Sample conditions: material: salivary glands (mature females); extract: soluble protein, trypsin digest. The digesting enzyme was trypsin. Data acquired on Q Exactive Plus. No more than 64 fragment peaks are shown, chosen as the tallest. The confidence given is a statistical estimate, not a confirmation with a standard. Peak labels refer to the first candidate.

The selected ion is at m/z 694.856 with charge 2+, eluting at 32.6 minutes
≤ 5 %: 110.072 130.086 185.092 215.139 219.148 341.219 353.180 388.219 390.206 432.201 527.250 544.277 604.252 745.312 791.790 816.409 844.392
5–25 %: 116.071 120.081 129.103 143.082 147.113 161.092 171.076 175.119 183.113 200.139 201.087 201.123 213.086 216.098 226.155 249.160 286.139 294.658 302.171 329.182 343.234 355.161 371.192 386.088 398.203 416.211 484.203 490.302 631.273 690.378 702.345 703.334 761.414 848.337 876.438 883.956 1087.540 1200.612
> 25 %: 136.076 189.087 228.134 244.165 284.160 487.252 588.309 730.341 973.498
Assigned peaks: {"120.081": "F immonium", "129.103": "y1-H2O", "130.086": "y1-NH3", "143.082": "int(AA)", "147.113": "y1", "161.092": "a2", "171.076": "b2-H2O", "185.092": "int(PD-CO)", "189.087": "b2", "200.139": "int(LN-CO)", "201.087": "int(AE)", "213.086": "int(PD)", "215.139": "int(TL)", "226.155": "y2-H2O", "228.134": "int(LN)", "244.165": "y2", "284.160": "b3-H2O", "302.171": "b3", "329.182": "int(TLN)", "343.234": "y3", "355.161": "int(PDAA)", "388.219": "a4", "398.203": "b4-H2O", "416.211": "b4", "484.203": "int(PDAAE)", "487.252": "y9++", "490.302": "y4", "544.277": "y10++", "631.273": "int(PDAAEF)", "690.378": "y6", "761.414": "y7", "876.438": "y8", "973.498": "y9", "1087.540": "y10"}
Matches:
  STLNPDAAEFVPK (confident)
Mods: none
Chemical formula: C62H97N15O21
Theoretical neutral mass: 1387.6983 Da
Intensity explained: 69%
Measured neutral mass: 1387.697 Da
Stretches of unproven order: S1-T2, A8-E9